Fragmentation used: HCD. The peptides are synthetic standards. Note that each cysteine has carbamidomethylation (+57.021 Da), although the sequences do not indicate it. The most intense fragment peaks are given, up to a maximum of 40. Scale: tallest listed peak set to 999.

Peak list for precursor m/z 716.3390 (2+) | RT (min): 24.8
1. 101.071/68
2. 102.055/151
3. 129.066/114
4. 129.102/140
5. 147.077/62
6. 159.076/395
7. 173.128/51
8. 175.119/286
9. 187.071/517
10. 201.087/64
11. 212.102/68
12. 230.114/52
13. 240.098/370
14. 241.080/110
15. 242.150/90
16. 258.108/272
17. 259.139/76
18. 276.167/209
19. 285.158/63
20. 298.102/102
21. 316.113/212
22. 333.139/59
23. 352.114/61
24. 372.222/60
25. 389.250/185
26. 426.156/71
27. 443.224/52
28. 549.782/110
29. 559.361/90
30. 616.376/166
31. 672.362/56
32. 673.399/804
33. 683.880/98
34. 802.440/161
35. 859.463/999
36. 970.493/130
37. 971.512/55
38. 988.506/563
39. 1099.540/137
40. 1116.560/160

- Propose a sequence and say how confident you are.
  DAEQEGEGGGIITR (99%)

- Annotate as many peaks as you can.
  {"immonium Q": 101.071, "immonium E": 102.055, "a2+": 159.076, "y1+": 175.119, "b2+": 187.071, "internal AE": 201.087, "internal EQ-CO": 230.114, "internal EQ-H2O": 240.098, "internal EQ": 258.108, "y2-NH3+": 259.139, "y2+": 276.167, "internal GGGI": 285.158, "b3-H2O+": 298.102, "b3+": 316.113, "y3-NH3+": 372.222, "y3+": 389.250, "y11-H2O++": 549.782, "y5+": 559.361, "y6+": 616.376, "y7+": 673.399, "y8+": 802.440, "y9+": 859.463, "y10-H2O+": 970.493, "y10+": 988.506, "y11-NH3+": 1099.540, "y11+": 1116.560}

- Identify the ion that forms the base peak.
  The ion at m/z 859.463 is y9+, corresponding to the last 9 residues (GEGGGIITR), charge 1+.